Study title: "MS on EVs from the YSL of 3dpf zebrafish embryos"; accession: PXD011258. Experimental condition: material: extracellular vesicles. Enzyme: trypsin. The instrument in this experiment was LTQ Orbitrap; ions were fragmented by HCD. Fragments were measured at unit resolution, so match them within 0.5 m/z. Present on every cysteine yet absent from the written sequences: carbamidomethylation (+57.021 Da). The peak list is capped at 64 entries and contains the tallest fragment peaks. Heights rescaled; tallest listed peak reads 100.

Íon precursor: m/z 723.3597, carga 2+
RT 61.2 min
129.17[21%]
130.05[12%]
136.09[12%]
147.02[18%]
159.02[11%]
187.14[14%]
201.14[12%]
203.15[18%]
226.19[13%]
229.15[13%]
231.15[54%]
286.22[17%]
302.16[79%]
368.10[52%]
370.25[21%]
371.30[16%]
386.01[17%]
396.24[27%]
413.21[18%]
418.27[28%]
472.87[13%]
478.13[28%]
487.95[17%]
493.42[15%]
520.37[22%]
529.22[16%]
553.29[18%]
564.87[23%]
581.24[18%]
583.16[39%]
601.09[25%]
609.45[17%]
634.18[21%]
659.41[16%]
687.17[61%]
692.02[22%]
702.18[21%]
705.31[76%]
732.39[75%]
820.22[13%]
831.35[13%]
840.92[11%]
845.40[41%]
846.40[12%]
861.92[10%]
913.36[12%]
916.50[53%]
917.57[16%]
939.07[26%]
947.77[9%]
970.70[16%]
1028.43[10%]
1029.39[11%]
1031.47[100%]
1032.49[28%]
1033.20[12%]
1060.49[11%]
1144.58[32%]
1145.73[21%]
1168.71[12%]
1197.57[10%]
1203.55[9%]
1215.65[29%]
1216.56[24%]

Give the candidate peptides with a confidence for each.
TEAIDALGDGDLQK
Conf.: 0.98

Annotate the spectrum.
1031.47 → y10
302.16 → b3
732.39 → y7
231.15 → b2
916.50 → y9
845.40 → y8
1144.58 → y11
1215.65 → y12
1032.49 → y10 isotope
1216.56 → y12 isotope
129.17 → y1-H2O
370.25 → y3-H2O
1145.73 → y11 isotope
203.15 → a2
147.02 → y1
917.57 → y9 isotope
846.40 → y8 isotope

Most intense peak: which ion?
At m/z 1031.47 the ion is y10, which denotes the last 10 residues (DALGDGDLQK), charge 1+.

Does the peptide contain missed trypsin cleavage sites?
No site was missed.

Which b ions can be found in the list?
b2 and b3.